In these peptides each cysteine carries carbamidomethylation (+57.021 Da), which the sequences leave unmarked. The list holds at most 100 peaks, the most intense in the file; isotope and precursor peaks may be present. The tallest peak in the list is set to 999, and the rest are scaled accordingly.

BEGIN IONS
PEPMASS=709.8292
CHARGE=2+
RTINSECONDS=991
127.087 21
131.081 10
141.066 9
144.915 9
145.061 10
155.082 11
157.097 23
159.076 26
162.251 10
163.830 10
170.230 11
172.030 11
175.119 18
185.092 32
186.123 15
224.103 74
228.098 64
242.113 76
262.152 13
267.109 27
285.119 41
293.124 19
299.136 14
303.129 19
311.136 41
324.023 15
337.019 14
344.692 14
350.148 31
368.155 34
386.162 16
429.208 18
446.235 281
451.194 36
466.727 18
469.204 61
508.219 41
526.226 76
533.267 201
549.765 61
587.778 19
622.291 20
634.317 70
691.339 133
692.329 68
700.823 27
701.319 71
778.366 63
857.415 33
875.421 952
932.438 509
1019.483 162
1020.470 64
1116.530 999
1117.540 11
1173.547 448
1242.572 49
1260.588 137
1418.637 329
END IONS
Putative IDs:
1. GTSGPSGPSGTSPSSR | 0.99
Modified residues: none | Molecular formula: C55H91N19O25 | Calculated monoisotopic mass: 1417.6433 Da | Explained intensity: 85% | Backbone bonds with an ion: 13 of 15 | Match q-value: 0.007 | Organism: Plasmodium falciparum | Order taken from the database: G1-T2, P13-S14
Ion assignments: 175.12: y1, 262.15: y2, 446.24: y4, 533.27: y5, 634.32: y6, 691.34: y7, 778.37: y8, 875.42: y9, 932.44: y10, 466.73: y10++, 1019.48: y11, 1116.53: y12, 1173.55: y13, 1260.59: y14, 159.08: b2, 303.13: b4, 429.21: y4-NH3, 857.42: y9-H2O, 549.77: y12-H2O++, 1242.57: y14-H2O, 622.29: y14-NH3++, 141.07: b2-H2O, 228.10: b3-H2O, 285.12: b4-H2O, 469.20: b6-H2O, 526.23: b7-H2O, 131.08: a2, 700.82: precursor-H2O++, 701.32: precursor-NH3++, 127.09: internal-GP-CO, 145.06: internal-SG, 155.08: internal-GP, 157.10: internal-PS-CO, 185.09: internal-PS, 224.10: internal-SGP-H2O, 242.11: internal-SGP, 299.14: internal-GPSG, 1117.54: y12 iso1

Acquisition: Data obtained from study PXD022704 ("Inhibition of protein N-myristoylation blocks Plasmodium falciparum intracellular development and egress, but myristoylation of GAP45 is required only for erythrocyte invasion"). Organism: Plasmodium falciparum 3D7. Conditions of this sample: strain: 3D7; material: schizont-stage parasites (saponin-lysed infected erythrocytes); treatment: vehicle (DMSO); time: 11 hours labelling, 34 to 45 hours post-invasion; medium: RPMI 1640 with Albumax II; extract: YnMyr-labelled proteins, neutravidin enriched. The peptides result from digestion with trypsin. The experiment used Q Exactive as its mass spectrometer.